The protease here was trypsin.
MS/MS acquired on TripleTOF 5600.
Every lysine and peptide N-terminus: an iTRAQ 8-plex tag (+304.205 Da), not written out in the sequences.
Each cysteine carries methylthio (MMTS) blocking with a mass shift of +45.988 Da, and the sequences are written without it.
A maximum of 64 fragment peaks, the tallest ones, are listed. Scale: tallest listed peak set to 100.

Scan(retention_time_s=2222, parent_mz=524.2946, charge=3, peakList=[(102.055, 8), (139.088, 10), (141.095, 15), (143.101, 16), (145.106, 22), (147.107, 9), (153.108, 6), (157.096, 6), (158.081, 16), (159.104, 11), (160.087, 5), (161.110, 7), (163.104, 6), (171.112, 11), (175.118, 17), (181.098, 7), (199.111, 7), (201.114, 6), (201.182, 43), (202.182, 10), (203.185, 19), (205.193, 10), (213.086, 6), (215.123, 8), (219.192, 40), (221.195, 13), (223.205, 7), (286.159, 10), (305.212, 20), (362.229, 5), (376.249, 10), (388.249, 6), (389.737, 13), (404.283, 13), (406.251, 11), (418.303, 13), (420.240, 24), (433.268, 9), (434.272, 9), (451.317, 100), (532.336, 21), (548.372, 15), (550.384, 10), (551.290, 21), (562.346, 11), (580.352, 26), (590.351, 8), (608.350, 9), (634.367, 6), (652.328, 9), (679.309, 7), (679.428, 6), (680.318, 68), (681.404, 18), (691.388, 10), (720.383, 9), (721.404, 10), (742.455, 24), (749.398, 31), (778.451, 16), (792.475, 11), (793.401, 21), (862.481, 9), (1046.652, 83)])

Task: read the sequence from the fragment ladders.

Precursor neutral mass is 1569.862 Da (m/z 524.2946, charge state 3+).

y series, read from the C-terminus, beginning at water plus a proton (19.018):
y1 451.317: +432.299 = K(+304.21)
y2 580.352: +129.035 = E
y3 681.404: +101.052 = T
y4 778.451: +97.047 = P
From: last y ion; to: whole peptide (MH+); difference: 792.42 = an open gap

b series, N-terminal end first, starting from the mass of a proton (1.007):
b1 420.240: +419.233 = D with the terminal +304.21
b2 551.290: +131.050 = M
b3 680.318: +129.028 = E
b4 793.401: +113.083 = L/I

Spectrum assigned to DMELPTEK (calc. 1569.853 Da). The ladders do not distinguish L from I.

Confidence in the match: confident, 99%
Fragment assignments: 451.317 y1 | 680.318 b3 | 580.352 y2 | 420.240 b1 | 793.401 b4 | 551.290 b2 | 305.212 tag ion | 681.404 y3 | 778.451 y4 | 389.737 y4^2 | 562.346 y2-H2O | 652.328 a3 | 102.055 imm E